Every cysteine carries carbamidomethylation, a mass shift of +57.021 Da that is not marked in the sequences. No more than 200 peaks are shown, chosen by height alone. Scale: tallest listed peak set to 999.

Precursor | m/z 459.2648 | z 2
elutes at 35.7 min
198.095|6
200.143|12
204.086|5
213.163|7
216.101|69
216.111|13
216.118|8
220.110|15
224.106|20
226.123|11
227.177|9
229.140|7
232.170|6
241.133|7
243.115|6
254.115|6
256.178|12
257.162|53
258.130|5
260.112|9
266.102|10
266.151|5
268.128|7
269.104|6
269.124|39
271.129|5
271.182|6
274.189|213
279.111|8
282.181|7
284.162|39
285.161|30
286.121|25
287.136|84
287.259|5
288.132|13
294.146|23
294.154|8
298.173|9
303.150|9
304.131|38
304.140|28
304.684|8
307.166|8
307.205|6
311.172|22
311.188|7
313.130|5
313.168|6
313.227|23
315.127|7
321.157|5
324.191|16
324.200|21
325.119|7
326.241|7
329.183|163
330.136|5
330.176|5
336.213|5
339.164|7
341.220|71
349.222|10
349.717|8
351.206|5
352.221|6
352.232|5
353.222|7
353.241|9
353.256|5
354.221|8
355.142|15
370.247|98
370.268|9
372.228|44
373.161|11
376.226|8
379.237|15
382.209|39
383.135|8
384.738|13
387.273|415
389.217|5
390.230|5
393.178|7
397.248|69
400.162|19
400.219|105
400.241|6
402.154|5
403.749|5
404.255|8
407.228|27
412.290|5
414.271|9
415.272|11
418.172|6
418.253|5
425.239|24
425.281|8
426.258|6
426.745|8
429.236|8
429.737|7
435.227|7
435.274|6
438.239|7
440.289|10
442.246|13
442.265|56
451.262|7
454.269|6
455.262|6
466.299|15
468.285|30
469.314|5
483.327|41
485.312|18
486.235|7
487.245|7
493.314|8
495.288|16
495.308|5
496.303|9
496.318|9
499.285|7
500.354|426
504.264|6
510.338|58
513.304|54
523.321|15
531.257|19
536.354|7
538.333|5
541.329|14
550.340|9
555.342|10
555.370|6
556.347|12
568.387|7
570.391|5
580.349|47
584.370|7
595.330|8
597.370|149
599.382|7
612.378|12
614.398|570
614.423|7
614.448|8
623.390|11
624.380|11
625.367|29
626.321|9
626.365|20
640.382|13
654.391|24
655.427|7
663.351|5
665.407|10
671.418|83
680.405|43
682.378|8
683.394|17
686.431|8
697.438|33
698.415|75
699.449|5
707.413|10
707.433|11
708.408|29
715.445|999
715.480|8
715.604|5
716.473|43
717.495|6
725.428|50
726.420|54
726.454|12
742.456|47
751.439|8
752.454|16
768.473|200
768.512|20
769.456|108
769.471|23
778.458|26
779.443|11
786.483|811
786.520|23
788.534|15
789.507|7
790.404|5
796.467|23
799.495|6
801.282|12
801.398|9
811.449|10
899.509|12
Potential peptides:
1. MATNLIVR: almost certain, 99%
Elemental formula: C39H72N12O11S
Calculated mass: 916.5164 Da
Precursor error: -1.5 ppm
Bonds covered: 6 of 7
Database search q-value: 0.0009
Precursor neutral mass: 916.515 Da
Fragment annotation: 274.19 y_2, 387.27 y_3, 500.35 y_4, 614.40 y_5, 715.45 y_6, 786.48 y_7, 304.13 b_3, 418.17 b_4, 531.26 b_5, 256.18 y_2-H2O, 257.16 y_2-NH3, 370.25 y_3-NH3, 483.33 y_4-NH3, 597.37 y_5-NH3, 697.44 y_6-H2O, 698.42 y_6-NH3, 349.22 y_6-H2O^2, 349.72 y_6-NH3^2, 768.47 y_7-H2O, 769.46 y_7-NH3, 384.74 y_7-H2O^2, 286.12 b_3-H2O, 400.16 b_4-H2O, 227.18 int. LI, 269.12 int. ATN-H2O, 287.14 int. ATN, 311.17 int. TNL-H2O, 326.24 int. LIV, 329.18 int. TNL, 341.22 int. NLI, 400.22 int. ATNL, 440.29 int. NLIV, 442.27 int. TNLI, 769.47 y_7-H2O M+1

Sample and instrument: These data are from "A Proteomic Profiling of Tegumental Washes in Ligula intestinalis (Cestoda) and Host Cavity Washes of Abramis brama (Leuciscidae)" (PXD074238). Experimental condition: extract: PBS wash with protease inhibitors. Proteolytic enzyme: trypsin. Instrument | timsTOF Pro.